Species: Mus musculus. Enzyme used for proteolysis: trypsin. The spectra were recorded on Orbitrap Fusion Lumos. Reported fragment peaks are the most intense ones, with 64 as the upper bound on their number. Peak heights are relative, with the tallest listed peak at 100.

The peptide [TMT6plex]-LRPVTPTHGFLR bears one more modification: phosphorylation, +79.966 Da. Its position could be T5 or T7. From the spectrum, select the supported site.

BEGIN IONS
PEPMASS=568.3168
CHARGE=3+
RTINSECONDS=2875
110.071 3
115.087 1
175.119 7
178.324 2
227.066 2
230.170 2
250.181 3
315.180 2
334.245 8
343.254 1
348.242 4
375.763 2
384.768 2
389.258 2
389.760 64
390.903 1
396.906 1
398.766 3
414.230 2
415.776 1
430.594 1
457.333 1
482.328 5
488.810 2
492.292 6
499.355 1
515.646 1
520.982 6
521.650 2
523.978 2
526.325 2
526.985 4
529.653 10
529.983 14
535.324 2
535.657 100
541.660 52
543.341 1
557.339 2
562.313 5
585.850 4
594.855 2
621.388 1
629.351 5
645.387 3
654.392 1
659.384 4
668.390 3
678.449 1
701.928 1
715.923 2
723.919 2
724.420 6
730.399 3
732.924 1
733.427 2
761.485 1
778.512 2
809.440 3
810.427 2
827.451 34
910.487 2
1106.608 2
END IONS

The observation of y7++ at 414.230, y6 at 730.399 and y7 at 827.451 is consistent with T5 and inconsistent with T7. The site is T5, and the peptide is written [TMT6plex]-LRPVT[Phospho]PTHGFLR.

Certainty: near certain, 99%
Peak annotations: 110.07 Imm-H; 175.12 y1; 230.17 intact tag; 250.18 b2++; 315.18 y5++; 343.25 b1; 348.24 b4++; 389.76 b5-H3PO4++; 414.23 y7++; 482.33 b2-NH3; 488.81 b7-H3PO4++; 492.29 y4; 499.36 b2; 535.66 parent-H3PO4+++; 557.34 b8-H3PO4++; 562.31 parent-H2O+++; 585.85 b9-H3PO4++; 629.35 y5; 659.38 b10-H3PO4++; 678.45 b4-NH3; 715.92 b11-H3PO4++; 730.40 y6; 778.51 b5-H3PO4; 809.44 y7-H2O; 810.43 y7-NH3; 827.45 y7; 910.49 y8-H3PO4; 1106.61 y10-H3PO4